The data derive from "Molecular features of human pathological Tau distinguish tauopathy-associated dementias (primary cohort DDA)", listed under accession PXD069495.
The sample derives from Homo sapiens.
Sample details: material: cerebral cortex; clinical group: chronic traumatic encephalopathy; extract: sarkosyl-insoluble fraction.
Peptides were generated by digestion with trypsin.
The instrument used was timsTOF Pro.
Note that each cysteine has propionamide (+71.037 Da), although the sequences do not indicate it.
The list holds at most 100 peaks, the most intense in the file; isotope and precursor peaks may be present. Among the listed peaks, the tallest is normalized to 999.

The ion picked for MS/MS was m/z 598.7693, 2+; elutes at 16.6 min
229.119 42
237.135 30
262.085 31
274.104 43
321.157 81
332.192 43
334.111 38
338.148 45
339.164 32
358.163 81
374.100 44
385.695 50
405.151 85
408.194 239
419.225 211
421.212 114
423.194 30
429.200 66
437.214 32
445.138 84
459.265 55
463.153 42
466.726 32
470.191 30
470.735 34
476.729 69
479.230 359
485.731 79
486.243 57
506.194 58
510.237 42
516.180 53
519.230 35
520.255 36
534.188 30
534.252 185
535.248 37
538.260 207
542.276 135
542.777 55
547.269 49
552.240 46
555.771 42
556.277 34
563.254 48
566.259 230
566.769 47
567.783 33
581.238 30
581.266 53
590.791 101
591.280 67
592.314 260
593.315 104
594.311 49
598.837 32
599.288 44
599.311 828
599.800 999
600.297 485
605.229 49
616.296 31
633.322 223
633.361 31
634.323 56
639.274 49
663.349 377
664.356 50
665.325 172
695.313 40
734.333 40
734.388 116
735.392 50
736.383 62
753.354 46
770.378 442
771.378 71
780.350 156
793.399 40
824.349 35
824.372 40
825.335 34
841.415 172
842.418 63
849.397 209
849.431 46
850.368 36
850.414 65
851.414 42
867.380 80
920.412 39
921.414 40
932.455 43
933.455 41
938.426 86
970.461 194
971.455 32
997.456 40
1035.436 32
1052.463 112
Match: AEM(ox)DAAIASCK
Confidence: 99%
Molecular formula: C47H81N13O19S2; Calculated mass: 1195.5213 Da; Explained intensity: 23%; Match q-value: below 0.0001; From protein: Methylmalonate-semialdehyde/malonate-semialdehyde dehydrogenase [acylating], mitochondrial (ALDH6A1, Q02252); Protein positions: 77-87; Taxon: Homo sapiens; Precursor neutral mass: 1195.524 Da
Assigned peaks: 663.35 [y6] | 479.23 [y4] | 592.31 [y5] | 408.19 [y3] | 849.40 [y8] | 734.39 [y7] | 593.32 [y5 iso1] | 445.14 [b4-H2O] | 321.16 [y2] | 506.19 [a5] | 516.18 [b5-H2O] | 664.36 [y6 iso1] | 735.39 [y7 iso1] | 605.23 [b6] | 563.25 [y10^2+] | 566.77 [precursor-CH4SO^2+] | 932.46 [y9-CH4SO] | 463.15 [b4] | 933.46 [y9-CH4SO iso1] | 470.19 [b5-CH4SO] | 534.19 [b5]